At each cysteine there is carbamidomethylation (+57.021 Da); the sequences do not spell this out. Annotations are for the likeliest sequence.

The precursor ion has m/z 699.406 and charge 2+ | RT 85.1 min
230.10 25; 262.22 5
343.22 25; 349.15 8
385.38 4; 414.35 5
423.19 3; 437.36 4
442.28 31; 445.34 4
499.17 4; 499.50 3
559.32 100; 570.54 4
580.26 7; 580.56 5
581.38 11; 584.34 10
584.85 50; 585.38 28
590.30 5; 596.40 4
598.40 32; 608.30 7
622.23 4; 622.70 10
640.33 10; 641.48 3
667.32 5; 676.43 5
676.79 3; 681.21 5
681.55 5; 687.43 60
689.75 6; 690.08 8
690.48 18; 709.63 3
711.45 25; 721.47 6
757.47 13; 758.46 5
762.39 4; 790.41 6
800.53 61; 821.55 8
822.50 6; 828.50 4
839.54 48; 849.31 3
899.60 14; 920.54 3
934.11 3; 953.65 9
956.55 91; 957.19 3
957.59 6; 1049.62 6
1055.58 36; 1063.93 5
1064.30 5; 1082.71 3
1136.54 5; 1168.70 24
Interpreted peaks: [(262.22, "y2"), (349.15, "y3"), (559.32, "y5"), (687.43, "y6"), (800.53, "y7"), (899.60, "y8"), (956.55, "y9"), (1055.58, "y10"), (1168.70, "y11"), (584.85, "y11²⁺"), (230.10, "b2"), (343.22, "b3"), (442.28, "b4"), (499.17, "b5"), (598.40, "b6"), (711.45, "b7"), (839.54, "b8"), (1049.62, "b10"), (1136.54, "b11"), (445.34, "y4-NH3"), (580.26, "b6-H2O"), (581.38, "b6-NH3"), (821.55, "b8-H2O"), (414.35, "a4"), (690.48, "precursor-H2O²⁺")]
Candidate: TQLVGVLQPLSSR
Confidence in the match: very strong
Mods: none
Cleavages seen: 9 of 12
Source protein: Uncharacterized protein (AB1Y20_014788, A0AB34IBP6)
Species: Prymnesium parvum
Order taken from the database: T1-Q2, P9-L10, S12-R13

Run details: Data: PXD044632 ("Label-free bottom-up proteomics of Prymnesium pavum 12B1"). The sample comes from Prymnesium parvum. Sample details: strain: 12B1; material: lyophilized cell pellet; extract: tryptic peptides (urea/SDS lysate). The proteins were cleaved with trypsin. Instrument used: Orbitrap Fusion. Fragmentation used: CID. The fragment scans are low resolution (about ±0.5 m/z).